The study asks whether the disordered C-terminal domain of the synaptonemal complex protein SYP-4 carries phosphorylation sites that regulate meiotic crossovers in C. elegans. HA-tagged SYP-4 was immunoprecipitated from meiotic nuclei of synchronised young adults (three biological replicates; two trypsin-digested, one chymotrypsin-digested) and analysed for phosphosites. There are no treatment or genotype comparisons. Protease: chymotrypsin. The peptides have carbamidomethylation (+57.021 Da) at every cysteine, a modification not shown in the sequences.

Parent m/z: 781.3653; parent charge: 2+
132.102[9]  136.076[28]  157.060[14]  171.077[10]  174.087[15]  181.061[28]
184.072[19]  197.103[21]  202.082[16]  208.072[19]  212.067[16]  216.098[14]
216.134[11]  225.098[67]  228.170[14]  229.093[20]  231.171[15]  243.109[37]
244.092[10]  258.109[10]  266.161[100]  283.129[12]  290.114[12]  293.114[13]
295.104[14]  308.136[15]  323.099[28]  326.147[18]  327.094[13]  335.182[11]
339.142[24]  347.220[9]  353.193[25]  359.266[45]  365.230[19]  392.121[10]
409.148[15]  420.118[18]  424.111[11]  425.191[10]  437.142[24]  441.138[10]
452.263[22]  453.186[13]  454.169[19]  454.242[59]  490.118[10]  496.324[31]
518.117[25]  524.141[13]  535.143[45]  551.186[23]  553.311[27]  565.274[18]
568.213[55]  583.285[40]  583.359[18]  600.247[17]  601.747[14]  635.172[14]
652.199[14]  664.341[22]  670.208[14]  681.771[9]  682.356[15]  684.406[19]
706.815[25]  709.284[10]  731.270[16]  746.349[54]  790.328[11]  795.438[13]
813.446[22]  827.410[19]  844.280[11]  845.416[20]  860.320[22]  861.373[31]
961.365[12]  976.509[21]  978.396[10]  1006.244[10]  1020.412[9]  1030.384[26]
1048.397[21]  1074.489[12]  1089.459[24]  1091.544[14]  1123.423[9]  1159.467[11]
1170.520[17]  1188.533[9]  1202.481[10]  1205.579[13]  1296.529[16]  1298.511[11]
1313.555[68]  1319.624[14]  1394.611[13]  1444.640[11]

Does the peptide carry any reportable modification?
None to report.

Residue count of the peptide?
A total of 13 residues.

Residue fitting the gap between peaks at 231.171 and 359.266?
Here the gap is 128.095, a match for lysine (K) with its residue mass of 128.095.

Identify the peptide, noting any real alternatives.
QNNNDYETSHKVL - 99%

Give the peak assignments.
132.102 -> y1, 231.171 -> y2, 359.266 -> y3, 496.324 -> y4, 583.359 -> y5, 684.406 -> y6, 813.446 -> y7, 976.509 -> y8, 1091.544 -> y9, 1205.579 -> y10, 1319.624 -> y11, 243.109 -> b2, 795.438 -> y7-H2O, 225.098 -> b2-H2O, 339.142 -> b3-H2O, 453.186 -> b4-H2O, 454.169 -> b4-NH3, 568.213 -> b5-H2O, 731.270 -> b6-H2O, 860.320 -> b7-H2O, 961.365 -> b8-H2O, 1048.397 -> b9-H2O, 1313.555 -> b11-H2O, 706.815 -> b12-H2O 2+, 308.136 -> internal-TSH-H2O, 326.147 -> internal-TSH, 335.182 -> internal-SHK-H2O, 353.193 -> internal-SHK, 365.230 -> internal-HKV, 452.263 -> internal-SHKV, 454.242 -> internal-TSHK, 136.076 -> imm(Y)

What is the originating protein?
Vitelline membrane outer layer protein 1 (CELE_Y57G11A.2, G5EBG1), residues 218 to 230.

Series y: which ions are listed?
y1, y2, y3, y4, y5, y6, y7, y8, y9, y10 and y11.

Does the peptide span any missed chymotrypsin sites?
It contains 1, located after Y6.